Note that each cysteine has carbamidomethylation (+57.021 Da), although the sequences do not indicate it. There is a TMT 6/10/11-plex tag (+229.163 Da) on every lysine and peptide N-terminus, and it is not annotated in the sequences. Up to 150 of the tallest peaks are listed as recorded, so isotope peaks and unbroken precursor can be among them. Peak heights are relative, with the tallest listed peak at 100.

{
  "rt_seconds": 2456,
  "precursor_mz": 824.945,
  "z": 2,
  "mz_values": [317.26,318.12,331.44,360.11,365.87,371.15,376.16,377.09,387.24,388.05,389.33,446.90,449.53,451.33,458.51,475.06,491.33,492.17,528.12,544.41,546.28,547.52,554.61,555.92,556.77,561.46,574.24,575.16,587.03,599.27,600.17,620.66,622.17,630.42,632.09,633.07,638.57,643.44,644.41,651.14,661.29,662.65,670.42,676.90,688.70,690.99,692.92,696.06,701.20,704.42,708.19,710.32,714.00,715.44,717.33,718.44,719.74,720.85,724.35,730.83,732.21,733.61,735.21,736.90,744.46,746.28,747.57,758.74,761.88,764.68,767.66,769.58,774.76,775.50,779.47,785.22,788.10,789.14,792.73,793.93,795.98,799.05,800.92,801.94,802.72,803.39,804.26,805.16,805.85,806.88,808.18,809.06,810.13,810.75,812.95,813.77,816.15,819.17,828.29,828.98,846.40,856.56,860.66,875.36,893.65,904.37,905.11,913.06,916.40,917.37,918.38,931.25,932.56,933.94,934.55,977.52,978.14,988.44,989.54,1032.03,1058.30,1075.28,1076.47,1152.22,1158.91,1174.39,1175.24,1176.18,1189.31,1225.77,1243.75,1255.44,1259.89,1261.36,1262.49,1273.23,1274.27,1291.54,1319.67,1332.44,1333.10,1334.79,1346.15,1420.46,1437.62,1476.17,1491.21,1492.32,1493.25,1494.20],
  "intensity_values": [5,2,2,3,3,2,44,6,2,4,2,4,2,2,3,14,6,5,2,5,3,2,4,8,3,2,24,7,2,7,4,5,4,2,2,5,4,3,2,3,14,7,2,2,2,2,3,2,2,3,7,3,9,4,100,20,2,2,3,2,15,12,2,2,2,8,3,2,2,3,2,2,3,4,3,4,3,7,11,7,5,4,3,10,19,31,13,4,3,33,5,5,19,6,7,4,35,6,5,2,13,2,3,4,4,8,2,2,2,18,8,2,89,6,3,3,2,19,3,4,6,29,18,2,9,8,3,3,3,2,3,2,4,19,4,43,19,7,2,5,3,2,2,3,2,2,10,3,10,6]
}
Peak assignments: 376.16 (y1) | 491.33 (y2) | 717.33 (y4) | 846.40 (y5) | 917.37 (y6) | 988.44 (y7) | 1174.39 (y9) | 388.05 (b2) | 475.06 (b3) | 574.24 (b4) | 661.29 (b5) | 732.21 (b6) | 803.39 (b7) | 932.56 (b8) | 828.29 (y5-H2O) | 360.11 (a2) | 546.28 (a4) | 816.15 (precursor-H2O^2+) | 377.09 (y1 iso1) | 575.16 (b4 iso1) | 718.44 (y4 iso1) | 804.26 (b7 iso1) | 918.38 (y6 iso1) | 989.54 (y7 iso1) | 1175.24 (y9 iso1)
Peptide call: SASVSAAEPEDK
Match probability: 99%
Calculated mass: 1647.8721 Da; Share of listed intensity explained: 44%; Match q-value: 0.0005; Order not shown by the fragments: S1-A2, P9-E10

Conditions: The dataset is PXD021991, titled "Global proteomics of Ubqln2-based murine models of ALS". Organisms in this study: Homo sapiens and Mus musculus. Conditions of this sample: material: hippocampus; tmt channels: Ubqln2 knockout and wild type littermates mixed; method: TMT10-plex SPS-MS3, Orbitrap Fusion; fraction: 7. Proteins were digested with trypsin. Precursor fragmentation: CID. Fragment masses are of low resolution, good to about 0.5 m/z.